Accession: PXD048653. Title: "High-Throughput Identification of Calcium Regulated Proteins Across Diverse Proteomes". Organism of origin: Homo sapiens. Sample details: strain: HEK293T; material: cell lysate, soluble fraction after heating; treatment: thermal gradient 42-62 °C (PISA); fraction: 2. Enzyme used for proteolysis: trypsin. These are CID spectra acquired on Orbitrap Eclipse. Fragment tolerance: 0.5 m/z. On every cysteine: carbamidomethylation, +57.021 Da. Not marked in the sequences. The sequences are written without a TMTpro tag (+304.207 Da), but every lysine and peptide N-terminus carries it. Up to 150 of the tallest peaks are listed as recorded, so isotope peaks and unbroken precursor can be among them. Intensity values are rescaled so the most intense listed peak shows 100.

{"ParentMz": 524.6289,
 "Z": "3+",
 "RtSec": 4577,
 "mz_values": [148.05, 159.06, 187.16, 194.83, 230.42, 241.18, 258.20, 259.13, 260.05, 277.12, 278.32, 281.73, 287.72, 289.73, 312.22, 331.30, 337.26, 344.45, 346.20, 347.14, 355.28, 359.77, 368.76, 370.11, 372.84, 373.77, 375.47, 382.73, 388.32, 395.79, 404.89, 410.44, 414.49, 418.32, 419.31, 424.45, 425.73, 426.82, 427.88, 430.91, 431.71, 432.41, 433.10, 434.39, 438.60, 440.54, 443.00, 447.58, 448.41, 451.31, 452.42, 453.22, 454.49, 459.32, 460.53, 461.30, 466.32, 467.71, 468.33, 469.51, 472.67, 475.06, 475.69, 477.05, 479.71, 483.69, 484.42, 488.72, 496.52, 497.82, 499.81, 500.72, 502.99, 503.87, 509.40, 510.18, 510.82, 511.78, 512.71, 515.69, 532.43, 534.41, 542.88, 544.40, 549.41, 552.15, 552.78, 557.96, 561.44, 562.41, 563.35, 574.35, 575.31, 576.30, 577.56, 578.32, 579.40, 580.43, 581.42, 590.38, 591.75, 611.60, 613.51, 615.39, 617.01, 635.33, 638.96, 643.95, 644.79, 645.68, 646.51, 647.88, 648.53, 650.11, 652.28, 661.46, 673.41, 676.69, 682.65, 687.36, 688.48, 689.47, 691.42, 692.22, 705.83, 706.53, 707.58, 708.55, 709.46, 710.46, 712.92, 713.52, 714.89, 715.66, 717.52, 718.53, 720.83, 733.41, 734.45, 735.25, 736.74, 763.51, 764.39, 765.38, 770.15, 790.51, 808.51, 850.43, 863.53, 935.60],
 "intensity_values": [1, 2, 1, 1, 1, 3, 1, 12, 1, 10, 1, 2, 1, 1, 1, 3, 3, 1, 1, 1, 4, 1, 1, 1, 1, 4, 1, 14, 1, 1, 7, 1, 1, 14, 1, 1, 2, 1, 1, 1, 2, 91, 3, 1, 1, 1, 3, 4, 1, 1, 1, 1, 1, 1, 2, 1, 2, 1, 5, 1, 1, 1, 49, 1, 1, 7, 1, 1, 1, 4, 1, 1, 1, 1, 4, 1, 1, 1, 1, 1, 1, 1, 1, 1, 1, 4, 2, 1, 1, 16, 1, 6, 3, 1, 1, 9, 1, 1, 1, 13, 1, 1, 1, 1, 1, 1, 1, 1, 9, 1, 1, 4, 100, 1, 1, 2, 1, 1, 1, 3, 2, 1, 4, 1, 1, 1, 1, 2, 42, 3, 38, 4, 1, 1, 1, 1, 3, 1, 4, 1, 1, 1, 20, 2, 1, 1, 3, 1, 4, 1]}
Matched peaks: y2 277.12, y3 709.46, y3++ 355.28, y4 808.51, y4++ 404.89, y5++ 497.82, b1 418.32, b2 578.32, b3 764.39, b3++ 382.73, b4 863.53, b4++ 432.41, b5++ 648.53, b6++ 712.92, y2-H2O 259.13, y3-H2O 691.42, b1 isotope 419.31, b2 isotope 579.40, y3 isotope 710.46, b3 isotope 765.38
Shortlist:
1) ICWVKEE (prob. 99%)
Mods: only the fixed ones
Share of listed intensity explained: 61%
Bonds covered: 6 of 6
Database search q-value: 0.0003
From protein: Trifunctional purine biosynthetic protein adenosine-3 (GART, P22102)
Protein positions: 1004-1010
Protein's organism: Homo sapiens
Observed mass: 1570.865 Da
Residues whose order the peaks leave open: none